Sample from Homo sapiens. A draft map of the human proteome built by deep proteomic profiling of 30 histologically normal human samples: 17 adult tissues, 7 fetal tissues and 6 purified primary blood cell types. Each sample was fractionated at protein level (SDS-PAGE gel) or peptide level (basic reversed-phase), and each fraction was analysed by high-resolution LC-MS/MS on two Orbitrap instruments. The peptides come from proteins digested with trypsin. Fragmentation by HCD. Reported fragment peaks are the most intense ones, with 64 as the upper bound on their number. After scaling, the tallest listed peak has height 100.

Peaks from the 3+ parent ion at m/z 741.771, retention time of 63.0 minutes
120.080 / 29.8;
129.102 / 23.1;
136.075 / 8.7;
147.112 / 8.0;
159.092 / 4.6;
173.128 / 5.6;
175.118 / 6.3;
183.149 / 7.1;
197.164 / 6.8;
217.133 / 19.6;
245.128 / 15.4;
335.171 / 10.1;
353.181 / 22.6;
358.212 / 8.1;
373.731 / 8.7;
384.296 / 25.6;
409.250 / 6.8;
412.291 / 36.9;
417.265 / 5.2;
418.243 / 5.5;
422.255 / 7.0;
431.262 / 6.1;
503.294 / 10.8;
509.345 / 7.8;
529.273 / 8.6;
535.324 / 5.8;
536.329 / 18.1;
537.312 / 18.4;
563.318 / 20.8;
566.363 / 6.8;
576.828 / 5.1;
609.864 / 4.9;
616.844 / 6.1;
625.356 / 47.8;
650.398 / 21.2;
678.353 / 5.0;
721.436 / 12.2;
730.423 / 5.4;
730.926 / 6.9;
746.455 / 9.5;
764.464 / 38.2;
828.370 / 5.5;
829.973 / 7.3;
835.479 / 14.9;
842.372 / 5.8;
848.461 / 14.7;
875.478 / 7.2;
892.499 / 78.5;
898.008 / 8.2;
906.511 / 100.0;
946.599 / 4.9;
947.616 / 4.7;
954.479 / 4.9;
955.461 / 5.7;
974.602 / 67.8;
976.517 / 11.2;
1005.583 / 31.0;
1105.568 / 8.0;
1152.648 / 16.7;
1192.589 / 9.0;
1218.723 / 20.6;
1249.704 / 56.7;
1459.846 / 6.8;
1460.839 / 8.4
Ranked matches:
1) KLGIPGPTPLPFLGNALSFRK, 0.99
Modifications: none
Chemical formula: C106H171N27O25
Calculated monoisotopic mass: 2222.2939 Da
Protein: Cytochrome P450 3A7 (CYP3A7, P24462)
Protein's organism: Homo sapiens
Observed mass: 2222.291 Da
Residues whose order the peaks leave open: K1-I4, P7-T8, S18-R20
What each peak is:
120.08 immonium F
129.10 y1-H2O
147.11 y1
217.13 y3-NH3^2
245.13 internal-PF
353.18 internal-PGPT
358.21 internal-LPF
373.73 b8-H2O^2
384.30 a4
412.29 b4
418.24 y7^2
422.26 b9-H2O^2
431.26 b9^2
503.29 y9^2
509.35 b5
529.27 internal-PFLGN
536.33 b11^2
537.31 y4
563.32 internal-PGPTPL
566.36 b6
576.83 y10^2
609.86 b12^2
616.84 y11-NH3^2
625.36 y11^2
650.40 y5
721.44 y6
730.42 y13^2
730.93 y13^2 13C
746.46 b8-H2O
764.46 b8
835.48 y7
875.48 y8-NH3
892.50 y8
906.51 y17^2
974.60 b10
1005.58 y9
1152.65 y10
1218.72 b12
1249.70 y11
1459.85 y13
1460.84 y13 13C